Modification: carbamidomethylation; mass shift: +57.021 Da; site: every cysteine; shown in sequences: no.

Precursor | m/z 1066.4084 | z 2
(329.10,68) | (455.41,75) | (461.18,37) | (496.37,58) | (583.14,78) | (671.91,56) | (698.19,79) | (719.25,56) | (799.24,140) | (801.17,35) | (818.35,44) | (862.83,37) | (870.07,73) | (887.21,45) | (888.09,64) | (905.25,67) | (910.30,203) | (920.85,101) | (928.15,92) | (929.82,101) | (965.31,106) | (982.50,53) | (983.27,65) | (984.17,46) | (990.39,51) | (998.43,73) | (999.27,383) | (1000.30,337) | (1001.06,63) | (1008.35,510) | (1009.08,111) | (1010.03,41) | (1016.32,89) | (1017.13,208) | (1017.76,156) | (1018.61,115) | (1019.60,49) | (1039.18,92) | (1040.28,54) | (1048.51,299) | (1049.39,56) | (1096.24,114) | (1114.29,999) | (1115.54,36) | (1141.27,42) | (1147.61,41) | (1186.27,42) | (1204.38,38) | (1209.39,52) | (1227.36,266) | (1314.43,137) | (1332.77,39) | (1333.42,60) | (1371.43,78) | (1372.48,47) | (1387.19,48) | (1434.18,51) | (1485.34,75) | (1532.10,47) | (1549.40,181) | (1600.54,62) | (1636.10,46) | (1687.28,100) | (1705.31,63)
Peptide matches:
  AMAEEDNGSIGEETDSS[+79.9663]PGR	90%
  AMAEEDNGSIGEETDS[+79.9663]SPGR	5%
These differ only in where the modification sits.
Precursor mass error: -1.2 ppm
Fragment assignments under the best match: 329.10: y3, 583.14: y5, 698.19: y6, 799.24: y7, 801.17: b8-NH3, 818.35: b8, 887.21: b9-H2O, 888.09: b9-NH3, 905.25: b9, 910.30: y8-H2O, 920.85: y17-H2O 2+, 928.15: y8, 929.82: y17 2+, 965.31: y18 2+, 990.39: a10, 1016.32: y10-H3PO4, 1017.13: p-H3PO4 2+, 1096.24: y10-H2O, 1114.29: y10, 1204.38: b12, 1209.39: y11-H2O, 1227.36: y11, 1314.43: y12, 1333.42: b13, 1371.43: y13, 1372.48: y13 M+1, 1549.40: b15, 1600.54: y15

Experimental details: Sampled organism(s): Mus musculus. Sample conditions: run type: fraction series; material: testis; extract: phosphopeptides, SCX-IMAC enrichment; fraction: 4. enzyme=trypsin. Acquisition: CID on LTQ Orbitrap. Fragment m/z values are accurate only to about 0.5.